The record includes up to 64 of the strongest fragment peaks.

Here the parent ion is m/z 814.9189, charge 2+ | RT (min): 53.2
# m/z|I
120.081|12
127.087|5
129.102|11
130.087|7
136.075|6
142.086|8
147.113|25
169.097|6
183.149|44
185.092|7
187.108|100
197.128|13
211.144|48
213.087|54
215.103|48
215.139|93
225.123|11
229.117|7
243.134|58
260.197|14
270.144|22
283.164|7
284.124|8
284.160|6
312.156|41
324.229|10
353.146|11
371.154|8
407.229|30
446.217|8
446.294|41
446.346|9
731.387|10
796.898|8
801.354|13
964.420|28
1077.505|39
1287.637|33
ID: ELVPLLYFSC[+57.0215]PYK
P(correct): 99%
Modifications: carbamidomethylation on C10
Calculated monoisotopic mass: 1627.8320 Da
Error: -5.4 ppm
Matched intensity: 41%
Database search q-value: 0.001
Precursor neutral mass: 1627.823 Da
Order not shown by the fragments: E1-L2, P4-L5, F8-C10, P11-Y12
Assigned peaks: 147.113 -> y1+; 407.229 -> y3+; 801.354 -> y6+; 964.420 -> y7+; 1077.505 -> y8+; 1287.637 -> y10+; 243.134 -> b2+; 129.102 -> y1-H2O+; 130.087 -> y1-NH3+; 225.123 -> b2-H2O+; 215.139 -> a2+; 324.229 -> internal PLL; 120.081 -> immonium F; 136.075 -> immonium Y

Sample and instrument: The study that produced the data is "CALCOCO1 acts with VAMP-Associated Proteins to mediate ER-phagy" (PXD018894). The sample derives from Homo sapiens. Conditions of this sample: strain: Flp-In T-REx HEK293; material: cell lysate; genotype: stable expression of EGFP-CALCOCO1; treatment: bait: EGFP-CALCOCO1; extract: GFP immunoprecipitate. The digestion used trypsin. Which instrument and fragmentation? Q Exactive and HCD.